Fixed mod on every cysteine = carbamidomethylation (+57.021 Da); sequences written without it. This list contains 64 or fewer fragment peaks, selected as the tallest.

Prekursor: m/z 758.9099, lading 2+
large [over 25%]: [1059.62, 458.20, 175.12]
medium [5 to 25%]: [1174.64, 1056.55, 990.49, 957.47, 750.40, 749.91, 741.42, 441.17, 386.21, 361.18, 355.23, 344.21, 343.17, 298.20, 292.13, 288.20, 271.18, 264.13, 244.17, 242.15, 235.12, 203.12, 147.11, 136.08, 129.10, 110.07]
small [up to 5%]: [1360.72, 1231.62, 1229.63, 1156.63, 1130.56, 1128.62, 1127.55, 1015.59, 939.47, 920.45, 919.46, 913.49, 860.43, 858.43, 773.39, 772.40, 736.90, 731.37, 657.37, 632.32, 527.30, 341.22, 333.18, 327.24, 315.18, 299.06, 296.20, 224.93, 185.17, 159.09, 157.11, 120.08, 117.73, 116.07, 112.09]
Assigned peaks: 175.12 (y1 +R), 288.20 (y2 +L), 1059.62 (y10), 1174.64 (y11 +D), 1360.72 (y13 +GE), 343.17 (b3 +RGE), 458.20 (b4 +D), 858.43 (b8), 1130.56 (b11 +TGN), 1229.63 (b12 +V), 157.11 (y1-H2O), 271.18 (y2-NH3), 1156.63 (y11-H2O), 441.17 (b4-NH3), 315.18 (a3), 749.91 (parent-H2O 2+), 750.40 (parent-NH3 2+), 112.09 (R-NH3 immonium)
Possible sequences: {"RGEDTISVTGNVLR": "99%"}
Elemental formula: C62H109N21O23
Error: +3.1 ppm
Intensity explained: 52%
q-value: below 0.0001
Protein match: Isocitrate dehydrogenase [NADP] (OGH68_02870, A0ABY6I0M4)
Position in protein: 532-545
Taxon: Streptomyces peucetius
Measured neutral mass: 1515.805 Da
Order taken from the database: G2-E3, T5-V8, T9-N11

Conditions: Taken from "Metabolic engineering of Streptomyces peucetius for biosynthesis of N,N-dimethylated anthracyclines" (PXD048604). Taxonomy: Streptomyces peucetius subsp. caesius. Enzyme: trypsin. Recorded with HCD fragmentation (instrument: Q Exactive HF).